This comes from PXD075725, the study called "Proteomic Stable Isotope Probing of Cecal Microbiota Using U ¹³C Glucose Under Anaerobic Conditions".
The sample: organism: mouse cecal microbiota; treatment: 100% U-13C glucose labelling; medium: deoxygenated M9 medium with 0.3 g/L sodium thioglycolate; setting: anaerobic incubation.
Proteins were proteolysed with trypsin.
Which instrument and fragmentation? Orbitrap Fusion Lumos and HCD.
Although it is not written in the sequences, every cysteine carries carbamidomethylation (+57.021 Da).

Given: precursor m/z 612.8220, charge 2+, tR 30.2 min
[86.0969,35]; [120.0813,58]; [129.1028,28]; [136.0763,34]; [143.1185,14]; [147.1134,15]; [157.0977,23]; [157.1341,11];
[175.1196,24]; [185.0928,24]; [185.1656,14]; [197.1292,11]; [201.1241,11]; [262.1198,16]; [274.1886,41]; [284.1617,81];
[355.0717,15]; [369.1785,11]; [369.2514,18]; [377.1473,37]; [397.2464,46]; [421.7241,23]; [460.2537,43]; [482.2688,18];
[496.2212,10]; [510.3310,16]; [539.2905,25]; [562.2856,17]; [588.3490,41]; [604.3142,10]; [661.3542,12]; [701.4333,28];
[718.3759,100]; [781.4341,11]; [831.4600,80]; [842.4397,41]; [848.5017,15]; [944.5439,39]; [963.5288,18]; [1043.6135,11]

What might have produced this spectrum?
FNDFLKGEVR
Confidence: firm

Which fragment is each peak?
86.0969: immonium L/I, 120.0813: immonium F, 175.1196: y(1), 262.1198: b(2), 274.1886: y(2), 377.1473: b(3), 460.2537: y(4), 482.2688: y(8)^2, 539.2905: y(9)^2, 588.3490: y(5), 604.3142: parent-NH3^2, 701.4333: y(6), 848.5017: y(7), 963.5288: y(8)

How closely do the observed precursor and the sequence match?
By calculation the m/z is 612.8222, which means an error of -0.3 ppm.

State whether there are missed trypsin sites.
1, namely after K6.